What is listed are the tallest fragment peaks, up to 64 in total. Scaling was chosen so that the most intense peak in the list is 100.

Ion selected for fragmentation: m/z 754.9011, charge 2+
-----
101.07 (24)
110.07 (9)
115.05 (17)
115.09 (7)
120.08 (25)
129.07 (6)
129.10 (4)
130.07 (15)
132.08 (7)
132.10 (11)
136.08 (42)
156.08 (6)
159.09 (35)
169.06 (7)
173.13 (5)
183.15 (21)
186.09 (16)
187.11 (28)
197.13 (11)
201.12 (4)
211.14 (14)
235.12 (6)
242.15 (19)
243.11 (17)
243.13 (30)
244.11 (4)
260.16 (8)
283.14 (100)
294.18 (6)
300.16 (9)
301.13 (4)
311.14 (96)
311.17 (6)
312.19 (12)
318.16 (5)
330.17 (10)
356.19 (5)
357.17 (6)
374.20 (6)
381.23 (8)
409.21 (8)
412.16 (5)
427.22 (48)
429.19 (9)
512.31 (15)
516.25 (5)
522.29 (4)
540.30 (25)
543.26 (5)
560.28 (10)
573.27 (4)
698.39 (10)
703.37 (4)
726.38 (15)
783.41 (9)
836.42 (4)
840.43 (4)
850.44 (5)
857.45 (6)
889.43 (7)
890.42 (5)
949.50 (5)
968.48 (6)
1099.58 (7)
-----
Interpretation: YFVPITDLWGGQL, probability 0.90
Mods: none | Elemental formula: C74H105N15O19 | Bonds covered: 7 of 12 | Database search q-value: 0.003 | Measured neutral mass: 1507.788 Da | Peptide ends: one end was not made by the enzyme | Order not shown by the fragments: Y1-F2, P4-D7
Peak assignments:
ion	m/z
Q immonium	101.07
internal-GG	115.05
F immonium	120.08
y1+	132.10
Y immonium	136.08
W immonium	159.09
internal-PI-CO	183.15
internal-GQ	186.09
internal-VP	197.13
internal-PI	211.14
y2-H2O+	242.15
internal-GGQ	243.11
y2-NH3+	243.13
internal-WG	244.11
y2+	260.16
a2+	283.14
internal-PIT-H2O	294.18
y3-NH3+	300.16
internal-WGG	301.13
b2+	311.14
internal-PIT	312.19
internal-ITD	330.17
y4-H2O+	356.19
y4-NH3+	357.17
y4+	374.20
internal-PITD	427.22
internal-WGGQ	429.19
internal-TDLW	516.25
internal-PITDL	540.30
y5-NH3+	543.26
y5+	560.28
internal-PITDLW	726.38
b7+	836.42
b8+	949.50
y10+	1099.58

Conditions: Protease for the digest: trypsin. The fragmentation method was HCD.